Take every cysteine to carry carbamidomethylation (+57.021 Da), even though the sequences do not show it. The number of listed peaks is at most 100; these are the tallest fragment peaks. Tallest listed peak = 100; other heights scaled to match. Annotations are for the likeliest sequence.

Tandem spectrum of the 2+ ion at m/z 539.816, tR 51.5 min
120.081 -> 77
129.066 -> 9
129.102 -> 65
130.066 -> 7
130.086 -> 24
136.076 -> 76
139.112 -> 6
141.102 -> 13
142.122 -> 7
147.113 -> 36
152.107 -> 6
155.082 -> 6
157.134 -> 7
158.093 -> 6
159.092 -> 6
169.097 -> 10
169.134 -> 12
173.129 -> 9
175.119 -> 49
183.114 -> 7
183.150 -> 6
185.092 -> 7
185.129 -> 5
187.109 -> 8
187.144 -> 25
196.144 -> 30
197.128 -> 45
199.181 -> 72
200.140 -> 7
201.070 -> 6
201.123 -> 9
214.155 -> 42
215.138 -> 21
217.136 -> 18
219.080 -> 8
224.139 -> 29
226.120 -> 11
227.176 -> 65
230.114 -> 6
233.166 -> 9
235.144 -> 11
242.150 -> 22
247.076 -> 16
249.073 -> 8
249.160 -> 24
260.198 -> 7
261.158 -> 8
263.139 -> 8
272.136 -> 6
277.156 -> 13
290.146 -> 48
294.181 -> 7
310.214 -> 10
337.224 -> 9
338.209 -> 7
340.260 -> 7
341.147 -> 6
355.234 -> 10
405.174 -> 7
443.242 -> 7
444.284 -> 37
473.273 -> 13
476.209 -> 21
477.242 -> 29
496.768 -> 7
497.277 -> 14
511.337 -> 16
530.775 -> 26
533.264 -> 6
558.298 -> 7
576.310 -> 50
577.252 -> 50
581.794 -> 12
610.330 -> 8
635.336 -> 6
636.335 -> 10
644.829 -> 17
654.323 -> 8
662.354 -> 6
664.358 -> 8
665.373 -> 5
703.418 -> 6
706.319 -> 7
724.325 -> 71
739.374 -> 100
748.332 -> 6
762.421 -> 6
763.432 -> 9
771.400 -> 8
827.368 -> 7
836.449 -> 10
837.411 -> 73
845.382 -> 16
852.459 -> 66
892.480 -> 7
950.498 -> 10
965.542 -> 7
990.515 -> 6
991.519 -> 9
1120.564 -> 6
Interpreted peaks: 175.119 -> y1 | 477.242 -> y4 | 576.310 -> y5 | 739.374 -> y6 | 852.459 -> y7 | 965.542 -> y8 | 227.176 -> b2 | 340.260 -> b3 | 158.093 -> y1-17 | 272.136 -> y2-17 | 558.298 -> y5-18 | 199.181 -> a2 | 136.076 -> immonium Y
Call: LLIYVTSNR, probability 0.99
Modified residues: none | Molecular formula: C49H83N13O14 | Calculated monoisotopic mass: 1077.6182 Da | Share of listed intensity explained: 29% | Measured neutral mass: 1077.617 Da
Probable co-eluting peptide: QLLFTADDR, 2+, precursor 539.78. Ions: 242.150 -> b2 | 290.146 -> y2 | 355.234 -> b3 | 405.174 -> y3 | 476.209 -> y4 | 724.325 -> y6 | 837.411 -> y7 | 950.498 -> y8

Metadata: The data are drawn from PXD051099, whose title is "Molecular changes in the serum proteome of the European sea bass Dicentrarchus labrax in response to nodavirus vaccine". The sample under study is from Dicentrarchus labrax. Sample conditions: material: blood serum. The digesting enzyme was trypsin. Acquisition was done on Orbitrap Exploris 480.